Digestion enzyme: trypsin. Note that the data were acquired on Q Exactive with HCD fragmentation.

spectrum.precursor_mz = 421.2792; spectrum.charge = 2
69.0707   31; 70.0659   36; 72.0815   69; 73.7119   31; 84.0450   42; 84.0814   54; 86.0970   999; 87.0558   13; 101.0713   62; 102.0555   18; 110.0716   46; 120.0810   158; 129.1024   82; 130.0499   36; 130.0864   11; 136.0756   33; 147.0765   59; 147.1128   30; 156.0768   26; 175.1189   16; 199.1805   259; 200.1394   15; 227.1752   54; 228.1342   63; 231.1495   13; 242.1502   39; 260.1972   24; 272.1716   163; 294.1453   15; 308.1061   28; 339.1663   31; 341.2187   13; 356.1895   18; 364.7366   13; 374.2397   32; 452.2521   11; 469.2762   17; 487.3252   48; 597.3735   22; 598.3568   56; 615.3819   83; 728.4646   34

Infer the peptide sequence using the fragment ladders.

Taking the precursor at m/z 421.2792 with its charge of 2+, we get a neutral mass of 840.544 Da.

y series, read from the C-terminus, beginning at water plus a proton (19.018):
y1 147.1128: +128.0950 = K
y2 260.1972: +113.0844 = L/I
y3 374.2397: +114.0425 = N
y4 487.3252: +113.0855 = L/I
y5 615.3819: +128.0567 = Q
y6 728.4646: +113.0827 = L/I
MH+ - last y ion: 113.09 = L/I

The matched sequence, ILQLNLK, has a theoretical mass of 840.543 Da. The ladders do not distinguish L from I.

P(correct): 0.99
What each peak is: {"y1": 147.11, "y2": 260.20, "y3": 374.24, "y4": 487.33, "y5": 615.38, "y6": 728.46, "y6^2": 364.74, "b2": 227.18, "y1-H2O": 129.10, "y1-NH3": 130.09, "y5-NH3": 598.36, "a2": 199.18, "LN-CO internal": 200.14, "LN internal": 228.13, "LQ internal": 242.15, "LNL internal": 341.22, "LQLN internal": 469.28, "imm(Q-NH3)": 84.05, "imm(K-NH3)": 84.08, "imm(L/I)": 86.10, "imm(N)": 87.06, "imm(Q)": 101.07}